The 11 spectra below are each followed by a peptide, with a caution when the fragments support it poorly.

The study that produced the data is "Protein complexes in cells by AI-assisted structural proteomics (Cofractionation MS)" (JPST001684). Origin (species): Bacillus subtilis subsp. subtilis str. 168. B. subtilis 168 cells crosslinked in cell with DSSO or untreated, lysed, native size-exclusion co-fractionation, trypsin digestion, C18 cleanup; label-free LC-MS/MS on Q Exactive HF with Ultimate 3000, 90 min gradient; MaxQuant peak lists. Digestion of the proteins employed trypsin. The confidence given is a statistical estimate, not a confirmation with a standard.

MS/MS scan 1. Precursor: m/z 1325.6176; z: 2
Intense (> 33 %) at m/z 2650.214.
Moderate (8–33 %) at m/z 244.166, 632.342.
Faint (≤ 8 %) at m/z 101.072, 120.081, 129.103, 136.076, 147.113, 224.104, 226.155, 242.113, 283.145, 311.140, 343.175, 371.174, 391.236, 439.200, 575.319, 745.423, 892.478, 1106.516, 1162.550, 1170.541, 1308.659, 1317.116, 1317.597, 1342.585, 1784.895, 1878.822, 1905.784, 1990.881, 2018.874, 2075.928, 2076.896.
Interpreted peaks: 101.072 is imm. Q; 120.081 is imm. F; 129.103 is y1-H2O; 136.076 is imm. Y; 147.113 is y1; 224.104 is GPS-H2O internal; 226.155 is y2-H2O; 242.113 is GPS internal; 244.166 is y2; 283.145 is a2; 311.140 is b2; 391.236 is y3; 439.200 is b3; 575.319 is y5; 632.342 is y6; 745.423 is y7; 892.478 is y8; 1106.516 is y19(2+); 1170.541 is b9; 1308.659 is y11; 1317.116 is precursor-NH3(2+); 1342.585 is b11; 1905.784 is b15; 2018.874 is b16; 2075.928 is b17
Candidate: YFQPESDRFGDEC[+71.0371]LFIGPSFPK [good]
Taxon: Bacillus subtilis
Observed mass: 2649.221 Da

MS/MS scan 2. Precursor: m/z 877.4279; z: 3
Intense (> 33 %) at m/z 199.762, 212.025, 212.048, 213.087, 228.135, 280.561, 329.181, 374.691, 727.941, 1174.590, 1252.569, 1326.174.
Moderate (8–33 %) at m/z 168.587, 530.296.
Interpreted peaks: 228.135 is b3; 329.181 is b4; 1174.590 is b13-H2O; 1252.569 is y10
Candidate: GGITGEGAEVIHASVPDVFDEVFER [tentative]
Observed mass: 2629.262 Da

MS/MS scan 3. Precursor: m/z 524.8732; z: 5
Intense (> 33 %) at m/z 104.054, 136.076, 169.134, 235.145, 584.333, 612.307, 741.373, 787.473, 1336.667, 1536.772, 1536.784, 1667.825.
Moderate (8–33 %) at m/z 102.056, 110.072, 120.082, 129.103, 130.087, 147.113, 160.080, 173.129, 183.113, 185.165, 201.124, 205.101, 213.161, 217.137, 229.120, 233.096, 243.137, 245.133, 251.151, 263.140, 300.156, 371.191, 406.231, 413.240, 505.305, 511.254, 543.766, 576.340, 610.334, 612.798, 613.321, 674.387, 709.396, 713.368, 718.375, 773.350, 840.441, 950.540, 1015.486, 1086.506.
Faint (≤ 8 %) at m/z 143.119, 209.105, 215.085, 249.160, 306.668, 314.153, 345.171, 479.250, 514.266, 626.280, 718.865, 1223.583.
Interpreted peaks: 102.056 is imm. E; 104.054 is imm. M; 110.072 is imm. H; 120.082 is imm. F; 129.103 is y1-H2O; 130.087 is y1-NH3; 136.076 is imm. Y; 147.113 is y1; 173.129 is TV-CO internal; 183.113 is TV-H2O internal; 185.165 is VI-CO internal; 201.124 is TV internal; 205.101 is MT-CO internal; 209.105 is HA internal; 213.161 is VI internal; 215.085 is MT-H2O internal; 217.137 is IM-CO internal; 229.120 is VE internal; 233.096 is MT internal; 245.133 is IM internal; 251.151 is LH internal; 300.156 is AVE internal; 306.668 is b6(2+); 345.171 is b3; 371.191 is b7(2+); 479.250 is y14(3+); 511.254 is y5; 543.766 is y11(2+); 626.280 is y6; 718.375 is y14(2+); 741.373 is b7; 773.350 is y7; 840.441 is b8; 1015.486 is y10; 1223.583 is y12; 1336.667 is y13; 1536.784 is y15; 1667.825 is y16
Candidate: MGRPAVEVIMTVLHAGGKFDGSGYK [firm]
Molecular formula: C116H186N32O33S2
Taxon: Bacillus subtilis
Observed mass: 2619.330 Da

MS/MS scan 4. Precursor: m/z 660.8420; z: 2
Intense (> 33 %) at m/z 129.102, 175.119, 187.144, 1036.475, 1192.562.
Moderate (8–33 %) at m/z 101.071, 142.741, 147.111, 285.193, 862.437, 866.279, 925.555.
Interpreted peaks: 175.119 is y1; 285.193 is b3; 862.437 is y7; 1036.475 is y8; 1192.562 is y10
Candidate: KGVC[+71.0371]SILC[+71.0371]AER [good]
Taxon: Bacillus subtilis
Observed mass: 1319.669 Da

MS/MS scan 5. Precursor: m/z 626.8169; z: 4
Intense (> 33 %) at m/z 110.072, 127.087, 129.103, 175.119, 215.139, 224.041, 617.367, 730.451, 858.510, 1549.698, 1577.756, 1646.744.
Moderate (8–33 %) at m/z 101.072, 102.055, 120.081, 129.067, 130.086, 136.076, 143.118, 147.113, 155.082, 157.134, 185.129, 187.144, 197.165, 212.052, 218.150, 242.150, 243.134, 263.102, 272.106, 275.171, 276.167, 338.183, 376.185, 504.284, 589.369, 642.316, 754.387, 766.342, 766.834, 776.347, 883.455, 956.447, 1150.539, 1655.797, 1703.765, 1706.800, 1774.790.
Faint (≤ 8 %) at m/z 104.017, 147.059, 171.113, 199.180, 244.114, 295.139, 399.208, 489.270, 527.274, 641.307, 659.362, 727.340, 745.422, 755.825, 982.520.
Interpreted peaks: 101.072 is imm. Q; 110.072 is imm. H; 120.081 is imm. F; 127.087 is GP-CO internal; 129.067 is AG internal; 155.082 is GP internal; 157.134 is LA-CO internal; 175.119 is y1; 185.129 is LA internal; 242.150 is LAG internal; 244.114 is PC[+71.0371]-CO internal; 263.102 is DF internal; 272.106 is PC[+71.0371] internal; 276.167 is y2; 376.185 is IDF internal; 489.270 is IDFI internal; 504.284 is b4; 527.274 is y4; 589.369 is a5; 617.367 is b5; 641.307 is y5; 730.451 is b6; 754.387 is y6; 766.342 is y13-H2O(2+); 766.834 is y13-NH3(2+); 858.510 is b8; 956.447 is y8; 1150.539 is y10; 1549.698 is y13; 1646.744 is y14; 1703.765 is y15; 1774.790 is y16
Candidate: KIDFILAGPPC[+71.0371]QGHSDLNNHTR [good]
Taxon: Bacillus subtilis
Observed mass: 2503.238 Da

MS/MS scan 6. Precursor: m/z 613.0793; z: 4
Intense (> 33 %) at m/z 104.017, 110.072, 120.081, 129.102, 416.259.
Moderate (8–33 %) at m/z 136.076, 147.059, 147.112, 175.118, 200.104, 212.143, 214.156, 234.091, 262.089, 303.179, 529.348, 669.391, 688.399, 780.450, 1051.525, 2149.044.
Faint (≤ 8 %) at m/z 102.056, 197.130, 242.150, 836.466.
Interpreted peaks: 102.056 is imm. E; 110.072 is imm. H; 120.081 is imm. F; 175.118 is y1; 200.104 is AQ internal; 212.143 is b4-H2O(2+); 214.156 is QL-CO internal; 242.150 is QL internal; 303.179 is y3; 416.259 is y4; 529.348 is y5; 669.391 is b6; 780.450 is y8
Candidate: KAQLIDVREPNEFEGGHILGAR [good]
Molecular formula: C107H173N33O33
Taxon: Bacillus subtilis
Observed mass: 2448.288 Da

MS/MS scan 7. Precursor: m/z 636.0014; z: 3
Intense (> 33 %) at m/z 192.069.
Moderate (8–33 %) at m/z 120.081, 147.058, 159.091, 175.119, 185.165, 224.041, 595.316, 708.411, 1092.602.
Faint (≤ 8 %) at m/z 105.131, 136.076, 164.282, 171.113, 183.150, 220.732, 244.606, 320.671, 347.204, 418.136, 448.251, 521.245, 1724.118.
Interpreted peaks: 120.081 is imm. F; 159.091 is imm. W; 175.119 is y1; 185.165 is a2; 347.204 is y3; 418.136 is C[+71.0371]DQ internal; 448.251 is y4; 595.316 is y5; 708.411 is y6; 1092.602 is y9
Candidate: VIC[+71.0371]DQIAPTWIFTTAR [good]
Taxon: Bacillus subtilis
Observed mass: 1904.982 Da

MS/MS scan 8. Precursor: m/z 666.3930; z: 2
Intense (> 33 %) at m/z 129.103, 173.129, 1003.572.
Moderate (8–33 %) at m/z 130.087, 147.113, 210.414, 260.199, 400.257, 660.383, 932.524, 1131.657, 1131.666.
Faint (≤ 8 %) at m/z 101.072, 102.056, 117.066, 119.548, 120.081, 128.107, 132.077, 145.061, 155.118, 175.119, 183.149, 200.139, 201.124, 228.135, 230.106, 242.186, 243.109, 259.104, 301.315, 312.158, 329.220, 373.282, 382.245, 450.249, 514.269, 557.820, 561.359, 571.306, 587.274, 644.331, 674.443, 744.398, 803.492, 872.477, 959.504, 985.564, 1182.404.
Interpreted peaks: 102.056 is imm. E; 129.103 is y1-H2O; 130.087 is y1-NH3; 147.113 is y1; 173.129 is a2; 200.139 is KA internal; 201.124 is b2; 242.186 is y2-H2O; 260.199 is y2; 329.220 is b3; 373.282 is y3; 382.245 is b4-H2O; 400.257 is b4; 557.820 is y10-NH3(2+); 561.359 is y5; 674.443 is y6; 803.492 is y7; 932.524 is y8; 959.504 is b9; 985.564 is y9-H2O; 1003.572 is y9; 1131.666 is y10
Candidate: SIKAEEISTLIK [firm]
Molecular formula: C59H106N14O20
Taxon: Bacillus subtilis
Observed mass: 1330.771 Da

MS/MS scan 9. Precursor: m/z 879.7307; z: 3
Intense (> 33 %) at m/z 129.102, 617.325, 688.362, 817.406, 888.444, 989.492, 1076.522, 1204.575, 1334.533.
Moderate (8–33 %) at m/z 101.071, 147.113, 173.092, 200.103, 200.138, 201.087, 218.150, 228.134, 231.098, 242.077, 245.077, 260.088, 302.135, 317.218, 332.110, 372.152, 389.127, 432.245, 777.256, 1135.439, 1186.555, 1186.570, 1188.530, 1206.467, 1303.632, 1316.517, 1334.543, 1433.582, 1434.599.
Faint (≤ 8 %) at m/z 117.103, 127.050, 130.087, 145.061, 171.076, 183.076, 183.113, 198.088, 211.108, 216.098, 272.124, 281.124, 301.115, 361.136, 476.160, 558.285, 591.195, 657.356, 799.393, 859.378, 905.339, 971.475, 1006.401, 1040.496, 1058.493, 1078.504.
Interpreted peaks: 101.071 is imm. Q; 127.050 is b2-H2O; 129.102 is y1-H2O; 130.087 is y1-NH3; 145.061 is b2; 147.113 is y1; 173.092 is TA internal; 183.076 is EA-H2O internal; 198.088 is QS-H2O internal; 200.103 is AQ internal; 200.138 is y2-H2O; 201.087 is EA internal; 216.098 is QS internal; 218.150 is y2; 228.134 is QV internal; 231.098 is TE internal; 242.077 is b3-H2O; 245.077 is DE internal; 260.088 is b3; 272.124 is AEA internal; 301.115 is GQD internal; 302.135 is TEA internal; 317.218 is y3; 332.110 is SDE internal; 361.136 is a4; 372.152 is AGQD internal; 389.127 is b4; 432.245 is y4; 476.160 is b5; 591.195 is b6; 617.325 is y6; 688.362 is y7; 777.256 is b8; 799.393 is y8-H2O; 817.406 is y8; 888.444 is y9; 905.339 is b9; 971.475 is y10-H2O; 989.492 is y10; 1006.401 is b10; 1076.522 is y11; 1135.439 is b11; 1186.570 is y12-H2O; 1204.575 is y12; 1206.467 is b12; 1316.517 is b13-H2O; 1334.533 is b13
Candidate: GSDESDDAKTEAQVQSTAEAGQDVAK [firm]
Molecular formula: C104H169N31O49
Taxon: Bacillus subtilis
Observed mass: 2636.170 Da

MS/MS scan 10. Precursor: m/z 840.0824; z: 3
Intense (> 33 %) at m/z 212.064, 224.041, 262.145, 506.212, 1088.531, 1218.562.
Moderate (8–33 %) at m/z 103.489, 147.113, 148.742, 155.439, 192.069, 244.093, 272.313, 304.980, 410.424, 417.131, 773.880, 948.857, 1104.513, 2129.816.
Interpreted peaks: 147.113 is y1; 262.145 is y2; 506.212 is y4; 1088.531 is b10; 1104.513 is y9; 1218.562 is y10
Candidate: [Gln->pyro-Glu]-QVKHPETGEVLVNENELIDEDK [good]
Molecular formula: C108H172N28O41
Taxon: Bacillus subtilis
Observed mass: 2517.225 Da

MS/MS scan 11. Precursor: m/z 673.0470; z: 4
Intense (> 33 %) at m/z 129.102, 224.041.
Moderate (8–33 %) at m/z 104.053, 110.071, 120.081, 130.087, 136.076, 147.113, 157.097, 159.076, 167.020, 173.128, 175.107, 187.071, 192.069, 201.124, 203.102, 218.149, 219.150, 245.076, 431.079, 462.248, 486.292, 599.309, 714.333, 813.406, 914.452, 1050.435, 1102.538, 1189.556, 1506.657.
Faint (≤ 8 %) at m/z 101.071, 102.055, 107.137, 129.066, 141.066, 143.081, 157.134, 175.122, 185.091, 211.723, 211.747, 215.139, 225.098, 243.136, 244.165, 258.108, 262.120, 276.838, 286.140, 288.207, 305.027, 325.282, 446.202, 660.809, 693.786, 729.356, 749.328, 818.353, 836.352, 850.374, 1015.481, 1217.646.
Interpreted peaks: 102.055 is imm. E; 104.053 is imm. M; 110.071 is imm. H; 120.081 is imm. F; 136.076 is imm. Y; 175.122 is y1; 219.150 is a2; 286.140 is VGE internal; 288.207 is y2; 462.248 is y3; 599.309 is y4; 660.809 is y11(2+); 714.333 is y5; 749.328 is b6; 813.406 is y6; 818.353 is b7-H2O; 836.352 is b7; 914.452 is y7; 1015.481 is y8; 1102.538 is y9; 1189.556 is y10; 1506.657 is y13
Candidate: VFSHYDSM[+15.9949]TVGEMSSTTVDHC[+71.0371]IR [fair] or VFSHYDSMTVGEM[+15.9949]SSTTVDHC[+71.0371]IR [speculative]
Localization is not certain.
Taxon: Bacillus subtilis
Observed mass: 2688.159 Da